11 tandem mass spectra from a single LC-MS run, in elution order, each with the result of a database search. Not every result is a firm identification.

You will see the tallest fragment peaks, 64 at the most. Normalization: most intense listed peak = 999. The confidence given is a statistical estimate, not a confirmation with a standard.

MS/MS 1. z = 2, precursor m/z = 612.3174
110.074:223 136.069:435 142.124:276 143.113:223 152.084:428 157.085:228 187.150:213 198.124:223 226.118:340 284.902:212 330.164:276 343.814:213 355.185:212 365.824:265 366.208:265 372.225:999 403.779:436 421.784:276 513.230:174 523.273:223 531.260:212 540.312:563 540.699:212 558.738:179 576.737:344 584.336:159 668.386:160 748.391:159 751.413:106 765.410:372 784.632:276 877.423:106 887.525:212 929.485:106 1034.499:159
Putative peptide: LTDEPGAPAPQK (confidence 40%)
Ion assignments:
m/z 226.118: internal PGA
m/z 330.164: b3
m/z 372.225: y3
m/z 540.312: y5
m/z 748.391: y8-NH3

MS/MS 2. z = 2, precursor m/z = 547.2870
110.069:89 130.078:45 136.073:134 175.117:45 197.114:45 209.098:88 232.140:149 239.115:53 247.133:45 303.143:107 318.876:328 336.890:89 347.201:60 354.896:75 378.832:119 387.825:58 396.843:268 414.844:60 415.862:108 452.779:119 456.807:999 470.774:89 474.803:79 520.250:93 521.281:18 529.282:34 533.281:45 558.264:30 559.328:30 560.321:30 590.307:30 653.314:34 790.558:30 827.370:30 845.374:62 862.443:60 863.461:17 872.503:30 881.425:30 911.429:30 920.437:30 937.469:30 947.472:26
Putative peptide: RGGVYTLDGR (confidence 70%)
Ion assignments:
m/z 175.117: y1
m/z 232.140: y2
m/z 533.281: b5
m/z 862.443: b8
m/z 920.437: y9-NH3
m/z 937.469: y9

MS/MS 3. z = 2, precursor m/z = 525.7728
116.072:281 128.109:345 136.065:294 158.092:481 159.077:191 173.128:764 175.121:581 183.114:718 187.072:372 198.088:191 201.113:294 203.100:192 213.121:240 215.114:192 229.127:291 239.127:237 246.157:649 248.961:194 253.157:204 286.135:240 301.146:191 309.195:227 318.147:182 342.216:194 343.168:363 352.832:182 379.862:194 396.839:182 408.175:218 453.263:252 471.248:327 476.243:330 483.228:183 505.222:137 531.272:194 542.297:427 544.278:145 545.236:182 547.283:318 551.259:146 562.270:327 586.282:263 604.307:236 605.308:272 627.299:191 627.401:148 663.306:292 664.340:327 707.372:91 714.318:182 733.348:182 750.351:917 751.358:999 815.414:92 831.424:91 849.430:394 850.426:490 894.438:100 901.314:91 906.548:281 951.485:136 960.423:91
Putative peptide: VTM[Oxidation]VASRDR (confidence 40%)
Ion assignments:
m/z 158.092: y1-NH3
m/z 173.128: a2
m/z 175.121: y1
m/z 183.114: b2-H2O
m/z 476.243: y8++
m/z 604.307: y5
m/z 605.308: b6
m/z 850.426: y7
m/z 951.485: y8

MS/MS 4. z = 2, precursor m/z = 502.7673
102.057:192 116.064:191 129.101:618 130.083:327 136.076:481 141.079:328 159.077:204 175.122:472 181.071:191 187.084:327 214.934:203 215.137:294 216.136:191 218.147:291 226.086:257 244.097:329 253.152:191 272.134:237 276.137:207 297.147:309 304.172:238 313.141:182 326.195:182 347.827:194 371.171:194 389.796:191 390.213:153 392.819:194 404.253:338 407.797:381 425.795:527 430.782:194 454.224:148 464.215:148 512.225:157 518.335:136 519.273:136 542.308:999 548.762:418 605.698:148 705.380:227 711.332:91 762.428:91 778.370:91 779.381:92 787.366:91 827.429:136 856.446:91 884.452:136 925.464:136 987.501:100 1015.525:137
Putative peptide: no confident match

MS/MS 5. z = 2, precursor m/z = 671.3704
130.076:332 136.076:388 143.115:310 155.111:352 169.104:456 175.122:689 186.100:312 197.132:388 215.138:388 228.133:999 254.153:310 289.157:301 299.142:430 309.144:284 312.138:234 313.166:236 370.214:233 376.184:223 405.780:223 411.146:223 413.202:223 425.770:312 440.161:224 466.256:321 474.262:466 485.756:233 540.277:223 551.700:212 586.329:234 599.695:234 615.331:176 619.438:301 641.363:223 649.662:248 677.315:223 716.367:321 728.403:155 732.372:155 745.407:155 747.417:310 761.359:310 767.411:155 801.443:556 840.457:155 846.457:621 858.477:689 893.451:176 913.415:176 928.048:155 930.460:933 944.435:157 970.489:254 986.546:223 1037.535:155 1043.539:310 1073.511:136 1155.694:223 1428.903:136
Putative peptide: no reliable match

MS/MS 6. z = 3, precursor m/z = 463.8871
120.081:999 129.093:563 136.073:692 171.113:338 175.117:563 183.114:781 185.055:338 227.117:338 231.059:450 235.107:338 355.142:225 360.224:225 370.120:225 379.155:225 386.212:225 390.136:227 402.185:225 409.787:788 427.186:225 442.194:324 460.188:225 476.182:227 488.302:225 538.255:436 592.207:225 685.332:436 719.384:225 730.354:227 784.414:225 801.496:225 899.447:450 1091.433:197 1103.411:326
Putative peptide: LDDFDVFHPER (confidence 70%)
Ion assignments:
m/z 120.081: immonium F
m/z 175.117: y1
m/z 685.332: y5
m/z 784.414: y6
m/z 899.447: y7

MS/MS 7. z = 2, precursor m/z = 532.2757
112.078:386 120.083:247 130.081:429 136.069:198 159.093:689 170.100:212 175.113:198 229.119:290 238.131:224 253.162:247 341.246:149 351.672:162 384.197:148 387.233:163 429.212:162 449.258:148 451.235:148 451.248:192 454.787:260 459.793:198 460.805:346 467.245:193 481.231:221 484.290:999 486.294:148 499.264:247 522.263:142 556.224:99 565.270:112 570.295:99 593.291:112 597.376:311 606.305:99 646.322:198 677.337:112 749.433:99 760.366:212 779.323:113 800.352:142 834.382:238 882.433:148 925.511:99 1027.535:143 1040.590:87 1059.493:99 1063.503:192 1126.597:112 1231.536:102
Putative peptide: no reliable match

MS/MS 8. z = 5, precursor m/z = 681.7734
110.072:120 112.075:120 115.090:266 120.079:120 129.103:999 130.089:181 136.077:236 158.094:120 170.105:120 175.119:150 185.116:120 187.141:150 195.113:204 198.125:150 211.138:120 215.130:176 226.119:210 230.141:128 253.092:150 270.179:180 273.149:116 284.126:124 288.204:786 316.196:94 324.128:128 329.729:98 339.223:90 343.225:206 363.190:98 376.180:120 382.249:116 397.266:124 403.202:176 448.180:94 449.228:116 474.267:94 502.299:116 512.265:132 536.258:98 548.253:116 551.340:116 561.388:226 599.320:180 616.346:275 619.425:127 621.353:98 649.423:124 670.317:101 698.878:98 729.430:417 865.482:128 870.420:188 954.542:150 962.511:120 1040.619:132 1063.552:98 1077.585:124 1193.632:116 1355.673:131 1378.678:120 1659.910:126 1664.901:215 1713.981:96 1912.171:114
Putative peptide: no confident match

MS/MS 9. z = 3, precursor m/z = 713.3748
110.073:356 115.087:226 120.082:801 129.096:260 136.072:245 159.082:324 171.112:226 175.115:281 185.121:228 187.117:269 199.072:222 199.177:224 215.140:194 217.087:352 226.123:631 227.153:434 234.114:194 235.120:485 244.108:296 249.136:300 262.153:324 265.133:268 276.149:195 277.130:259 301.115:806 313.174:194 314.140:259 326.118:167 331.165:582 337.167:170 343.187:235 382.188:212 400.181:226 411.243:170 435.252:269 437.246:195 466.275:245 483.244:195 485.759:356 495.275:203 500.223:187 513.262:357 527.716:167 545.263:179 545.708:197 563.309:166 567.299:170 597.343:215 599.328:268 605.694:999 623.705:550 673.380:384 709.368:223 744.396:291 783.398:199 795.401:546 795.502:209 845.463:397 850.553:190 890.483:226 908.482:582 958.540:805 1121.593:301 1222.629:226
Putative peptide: no peptide assigned

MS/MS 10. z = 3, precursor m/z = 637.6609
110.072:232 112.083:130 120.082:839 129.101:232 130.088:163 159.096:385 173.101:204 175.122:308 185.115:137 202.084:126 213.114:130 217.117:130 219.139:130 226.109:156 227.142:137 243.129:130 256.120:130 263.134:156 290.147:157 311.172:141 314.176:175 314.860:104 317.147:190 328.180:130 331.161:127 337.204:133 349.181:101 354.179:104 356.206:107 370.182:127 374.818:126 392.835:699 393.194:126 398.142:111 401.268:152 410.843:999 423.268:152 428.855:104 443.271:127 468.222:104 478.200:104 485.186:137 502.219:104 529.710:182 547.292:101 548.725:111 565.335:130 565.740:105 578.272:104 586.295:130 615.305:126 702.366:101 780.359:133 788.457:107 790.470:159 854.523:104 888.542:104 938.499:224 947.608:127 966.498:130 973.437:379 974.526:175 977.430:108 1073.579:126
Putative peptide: FVNGLWLDTHIIPDDR (confidence 50%)
Ion assignments:
m/z 110.072: immonium H
m/z 120.082: immonium F
m/z 175.122: y1
m/z 290.147: y2
m/z 502.219: y4
m/z 615.305: y5
m/z 966.498: y8

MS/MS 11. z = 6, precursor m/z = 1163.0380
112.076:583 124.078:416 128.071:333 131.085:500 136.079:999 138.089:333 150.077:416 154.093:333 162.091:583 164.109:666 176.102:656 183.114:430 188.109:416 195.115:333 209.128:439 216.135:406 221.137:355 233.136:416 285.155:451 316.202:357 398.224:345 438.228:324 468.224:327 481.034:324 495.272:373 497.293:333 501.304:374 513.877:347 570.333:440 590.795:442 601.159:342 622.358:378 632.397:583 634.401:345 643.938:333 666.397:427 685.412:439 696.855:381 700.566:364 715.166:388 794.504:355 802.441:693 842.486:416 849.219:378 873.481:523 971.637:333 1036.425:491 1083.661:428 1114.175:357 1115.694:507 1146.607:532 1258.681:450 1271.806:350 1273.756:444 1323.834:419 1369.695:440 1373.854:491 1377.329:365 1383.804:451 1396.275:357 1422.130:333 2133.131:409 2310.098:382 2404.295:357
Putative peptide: not identified

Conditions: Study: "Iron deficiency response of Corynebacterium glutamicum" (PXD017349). The material is from Corynebacterium glutamicum ATCC 13032. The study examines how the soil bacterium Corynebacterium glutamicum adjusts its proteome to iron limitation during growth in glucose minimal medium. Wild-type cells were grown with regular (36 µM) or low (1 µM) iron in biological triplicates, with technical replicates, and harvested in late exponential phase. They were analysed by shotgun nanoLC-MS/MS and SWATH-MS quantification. Sample conditions: strain: ATCC 13032; genotype: wild type; material: cells; medium: glucose minimal medium; time: late exponential phase; treatment: regular iron; dose: 36 µM iron. The proteins underwent trypsin digestion. Spectra were acquired on TripleTOF 6600.